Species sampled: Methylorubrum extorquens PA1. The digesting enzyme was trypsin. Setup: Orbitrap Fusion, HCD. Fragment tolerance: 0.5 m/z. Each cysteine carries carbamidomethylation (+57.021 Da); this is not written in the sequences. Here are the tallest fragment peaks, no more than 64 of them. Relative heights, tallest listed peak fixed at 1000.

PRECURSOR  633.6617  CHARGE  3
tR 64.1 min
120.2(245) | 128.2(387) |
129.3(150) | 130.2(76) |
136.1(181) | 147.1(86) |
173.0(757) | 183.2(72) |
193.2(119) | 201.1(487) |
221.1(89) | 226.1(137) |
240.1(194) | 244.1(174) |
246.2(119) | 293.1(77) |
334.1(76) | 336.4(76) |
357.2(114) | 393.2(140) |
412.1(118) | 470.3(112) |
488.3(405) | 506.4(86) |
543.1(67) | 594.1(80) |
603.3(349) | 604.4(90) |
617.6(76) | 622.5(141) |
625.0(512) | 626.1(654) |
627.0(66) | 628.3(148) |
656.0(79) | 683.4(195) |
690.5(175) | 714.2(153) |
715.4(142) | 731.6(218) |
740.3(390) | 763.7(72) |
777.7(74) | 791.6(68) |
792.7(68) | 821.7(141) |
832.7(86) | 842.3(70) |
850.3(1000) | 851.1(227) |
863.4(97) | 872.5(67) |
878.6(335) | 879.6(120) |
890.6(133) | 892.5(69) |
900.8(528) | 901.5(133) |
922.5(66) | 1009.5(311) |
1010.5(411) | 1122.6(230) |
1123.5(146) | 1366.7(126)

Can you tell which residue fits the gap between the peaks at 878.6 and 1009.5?
They sit 130.9 apart, and that matches methionine (M) (residue mass 131.0).

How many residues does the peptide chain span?
A total of 17 residues.

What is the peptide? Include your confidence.
VTGYLDKIMFQDGANVK
Probability correct: 0.99
Competing matches: nothing close

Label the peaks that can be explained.
m/z 120.2: imm F
m/z 136.1: imm Y
m/z 147.1: y1+
m/z 173.0: a2+
m/z 183.2: b2-H2O+
m/z 201.1: b2+
m/z 240.1: b3-H2O+
m/z 246.2: y2+
m/z 393.2: a4+
m/z 470.3: y5-H2O+
m/z 488.3: y5+
m/z 506.4: a5+
m/z 603.3: y6+
m/z 604.4: y6+ isotope
m/z 626.1: y11++
m/z 683.4: y12++
m/z 731.6: y7+ or y13-NH3++
m/z 740.3: y13++
m/z 777.7: b7+
m/z 821.7: y14++
m/z 850.3: y15++
m/z 872.5: b8-H2O+
m/z 878.6: y8+
m/z 879.6: y8+ isotope
m/z 890.6: b8+
m/z 900.8: y16++
m/z 1009.5: y9+
m/z 1122.6: y10+
m/z 1123.5: y10+ isotope

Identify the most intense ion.
m/z 850.3 corresponds to y15++, i.e. the last 15 residues (GYLDKIMFQDGANVK), charge 2+.